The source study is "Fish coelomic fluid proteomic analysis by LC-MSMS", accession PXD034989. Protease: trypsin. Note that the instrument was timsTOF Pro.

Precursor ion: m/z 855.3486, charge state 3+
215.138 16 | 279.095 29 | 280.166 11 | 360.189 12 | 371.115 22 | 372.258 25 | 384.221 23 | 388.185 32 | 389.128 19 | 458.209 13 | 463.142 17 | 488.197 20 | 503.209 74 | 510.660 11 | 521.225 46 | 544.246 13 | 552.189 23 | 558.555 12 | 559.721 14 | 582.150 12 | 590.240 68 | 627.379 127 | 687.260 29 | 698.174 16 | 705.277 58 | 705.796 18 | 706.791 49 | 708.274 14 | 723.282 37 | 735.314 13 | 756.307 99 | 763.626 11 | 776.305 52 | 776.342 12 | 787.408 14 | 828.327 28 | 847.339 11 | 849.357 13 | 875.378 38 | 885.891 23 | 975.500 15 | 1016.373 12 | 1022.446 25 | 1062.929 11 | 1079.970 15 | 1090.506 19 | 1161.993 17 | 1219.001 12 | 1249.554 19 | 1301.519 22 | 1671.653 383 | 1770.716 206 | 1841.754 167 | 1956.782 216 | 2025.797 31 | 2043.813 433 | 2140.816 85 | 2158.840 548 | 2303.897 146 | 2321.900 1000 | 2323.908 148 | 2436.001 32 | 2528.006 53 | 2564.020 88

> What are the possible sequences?
- ELYDSDAVC[+57.0215]TC[+57.0215]C[+57.0215]DSTC[+57.0215]PSAKPK | secure, 99%

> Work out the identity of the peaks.
  215.138 a2
  279.095 int. YD
  372.258 y3
  384.221 int. PSAK
  388.185 b3-H2O
  389.128 int. DSDA
  503.209 b4-H2O
  521.225 b4
  590.240 b5-H2O
  627.379 y6
  705.796 y12^2+
  723.282 b6
  756.307 y13^2+
  776.305 b7-H2O
  787.408 y7
  875.378 b8-H2O
  1090.506 y10
  1671.653 y14
  1770.716 y15
  1841.754 y16
  1956.782 y17
  2025.797 y18-H2O
  2043.813 y18
  2140.816 y19-H2O
  2158.840 y19
  2303.897 y20-H2O
  2321.900 y20
  2564.020 precursor

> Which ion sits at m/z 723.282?
Identity of m/z 723.282: b6 - the first 6 residues (ELYDSD), charge 1+.

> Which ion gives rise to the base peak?
The ion observed at m/z 2321.900 is y20. It represents the last 20 residues (YDSDAVCTCCDSTCPSAKPK), charge 1+.